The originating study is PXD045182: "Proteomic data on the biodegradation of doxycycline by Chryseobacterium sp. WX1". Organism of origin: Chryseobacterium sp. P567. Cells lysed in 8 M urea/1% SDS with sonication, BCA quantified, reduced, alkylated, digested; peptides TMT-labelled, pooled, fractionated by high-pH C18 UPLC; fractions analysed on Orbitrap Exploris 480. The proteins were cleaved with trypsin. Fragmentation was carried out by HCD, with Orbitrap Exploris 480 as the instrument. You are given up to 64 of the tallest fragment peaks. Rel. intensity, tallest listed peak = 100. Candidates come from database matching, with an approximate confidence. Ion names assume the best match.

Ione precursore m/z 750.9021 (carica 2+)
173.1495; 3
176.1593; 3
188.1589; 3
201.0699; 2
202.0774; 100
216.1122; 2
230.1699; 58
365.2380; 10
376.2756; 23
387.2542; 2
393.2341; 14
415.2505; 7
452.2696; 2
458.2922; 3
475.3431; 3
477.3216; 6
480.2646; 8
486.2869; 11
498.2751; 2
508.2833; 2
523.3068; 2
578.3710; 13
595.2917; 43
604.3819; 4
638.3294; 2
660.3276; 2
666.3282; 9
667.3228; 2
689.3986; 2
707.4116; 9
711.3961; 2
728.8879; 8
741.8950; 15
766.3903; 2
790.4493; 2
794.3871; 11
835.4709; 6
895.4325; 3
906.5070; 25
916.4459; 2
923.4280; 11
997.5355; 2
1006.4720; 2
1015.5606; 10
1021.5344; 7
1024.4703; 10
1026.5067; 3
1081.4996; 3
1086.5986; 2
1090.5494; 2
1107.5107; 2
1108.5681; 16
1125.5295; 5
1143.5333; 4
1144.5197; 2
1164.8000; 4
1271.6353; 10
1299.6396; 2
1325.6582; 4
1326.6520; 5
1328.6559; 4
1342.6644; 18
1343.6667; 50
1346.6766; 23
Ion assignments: 376.2756 [y1 +K[TMT6plex]]; 477.3216 [y2 +T]; 578.3710 [y3 +T]; 707.4116 [y4 +E]; 835.4709 [y5 +Q]; 906.5070 [y6 +A]; 1021.5344 [y7 +D]; 1108.5681 [y8 +S]; 393.2341 [b1 +[TMT6plex]-Y]; 480.2646 [b2 +S]; 595.2917 [b3 +D]; 666.3282 [b4 +A]; 794.3871 [b5 +Q]; 923.4280 [b6 +E]; 1024.4703 [b7 +T]; 1125.5295 [b8 +T]; 689.3986 [y4-18]; 1090.5494 [y8-18]; 1006.4720 [b7-18]; 1107.5107 [b8-18]; 365.2380 [a1]; 452.2696 [a2]; 638.3294 [a4]; 766.3903 [a5]; 895.4325 [a6]; 741.8950 [precursor-18^2]; 230.1699 [whole tag]
Top candidate: [TMT6plex]-YSDAQETTK[TMT6plex] (confidence 99%)
PTMs: a TMT 6/10/11-plex tag on the N-terminus and a TMT 6/10/11-plex tag on K9
Elemental formula: C59[13C]8H107N13[15N]2O23
Error: +1.5 ppm
Intensity explained: 50%
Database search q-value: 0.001
Precursor neutral mass: 1499.790 Da